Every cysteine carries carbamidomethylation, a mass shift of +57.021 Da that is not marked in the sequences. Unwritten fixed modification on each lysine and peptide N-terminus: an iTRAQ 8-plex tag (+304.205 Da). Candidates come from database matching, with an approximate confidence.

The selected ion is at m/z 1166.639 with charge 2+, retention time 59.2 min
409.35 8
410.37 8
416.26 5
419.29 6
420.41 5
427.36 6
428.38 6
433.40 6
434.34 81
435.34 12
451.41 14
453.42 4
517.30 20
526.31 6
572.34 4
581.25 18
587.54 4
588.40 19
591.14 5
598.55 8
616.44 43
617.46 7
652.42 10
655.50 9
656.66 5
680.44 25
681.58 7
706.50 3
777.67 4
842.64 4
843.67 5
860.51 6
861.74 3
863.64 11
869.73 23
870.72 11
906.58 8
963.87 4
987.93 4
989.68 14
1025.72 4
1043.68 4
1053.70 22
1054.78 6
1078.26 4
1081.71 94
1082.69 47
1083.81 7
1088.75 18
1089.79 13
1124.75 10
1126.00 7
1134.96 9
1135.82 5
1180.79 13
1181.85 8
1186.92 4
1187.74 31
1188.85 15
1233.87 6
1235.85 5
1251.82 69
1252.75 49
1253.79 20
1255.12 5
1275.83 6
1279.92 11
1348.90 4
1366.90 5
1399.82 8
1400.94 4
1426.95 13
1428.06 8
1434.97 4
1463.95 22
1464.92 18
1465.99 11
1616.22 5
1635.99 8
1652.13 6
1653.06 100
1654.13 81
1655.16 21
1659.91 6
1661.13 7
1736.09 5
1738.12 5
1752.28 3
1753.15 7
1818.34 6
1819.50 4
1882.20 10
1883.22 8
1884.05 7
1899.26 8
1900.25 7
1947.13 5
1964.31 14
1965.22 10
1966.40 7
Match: EM(ox)VPEFVVPDLTGFK
Match probability: 0.99
Could also be: none close
Modified residues: oxidation on M2; Formula: C94[13C]14H170N22[15N]2O30S; Calculated monoisotopic mass: 2331.2646 Da; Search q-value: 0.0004; Order taken from the database: M2-V3, L11-T12
Ions assigned: y1-H2O 433.40, b1 434.34, b1 13C 435.34, y1 451.41, y8++ 591.14, y2 598.55, a3 652.42, y3 655.50, y3 13C 656.66, b3 680.44, b3 13C 681.58, b4 777.67, y5 869.73, y5 13C 870.72, b5 906.58, a6 1025.72, b6 1053.70, b6 13C 1054.78, y7 1081.71, y7 13C 1082.69, a7 1124.75, y8 1180.79, y8 13C 1181.85, b8-H2O 1233.87, b8 1251.82, b8 13C 1252.75, y9 1279.92, b9 1348.90, y10 1426.95, y10 13C 1428.06, b10 1463.95, b10 13C 1464.92, y12-NH3 1635.99, y12 1653.06, y12 13C 1654.13, b12-H2O 1659.91, b14 or y14-NH3 1882.20, y14 1899.26, y14 13C 1900.25

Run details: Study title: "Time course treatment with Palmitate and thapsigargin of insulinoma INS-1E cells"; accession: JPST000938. Organism: Rattus rattus. Experimental condition: material: INS-1E insulinoma cells; strain: INS-1E. Proteolysis was carried out with trypsin. Precursors were fragmented using CID; instrument: LTQ Orbitrap Velos. Fragment masses are of low resolution, good to about 0.5 m/z.